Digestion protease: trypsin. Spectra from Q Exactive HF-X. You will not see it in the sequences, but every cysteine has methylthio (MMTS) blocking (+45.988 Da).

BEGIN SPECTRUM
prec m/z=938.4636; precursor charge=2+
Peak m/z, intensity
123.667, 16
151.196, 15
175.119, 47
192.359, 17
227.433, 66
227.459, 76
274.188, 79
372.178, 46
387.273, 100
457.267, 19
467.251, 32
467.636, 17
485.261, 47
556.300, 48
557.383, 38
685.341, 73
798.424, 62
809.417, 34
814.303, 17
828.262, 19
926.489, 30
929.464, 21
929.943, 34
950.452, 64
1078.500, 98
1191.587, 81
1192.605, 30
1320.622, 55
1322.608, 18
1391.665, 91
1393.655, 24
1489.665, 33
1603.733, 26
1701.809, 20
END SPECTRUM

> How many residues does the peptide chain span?
A total of 16 residues.

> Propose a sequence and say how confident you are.
#1 EELIAELQDCEGLIVR (99%)

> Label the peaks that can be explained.
y1 at 175.119; y2 at 274.188; y3 at 387.273; y5 at 557.383; y8 at 950.452; y9 at 1078.500; y10 at 1191.587; y11 at 1320.622; y12 at 1391.665; y14++ at 809.417; b3 at 372.178; b4 at 485.261; b5 at 556.300; b6 at 685.341; b7 at 798.424; b8 at 926.489; b13 at 1489.665; b15 at 1701.809; b4-H2O at 467.251; a4 at 457.267; precursor-H2O++ at 929.464; precursor-NH3++ at 929.943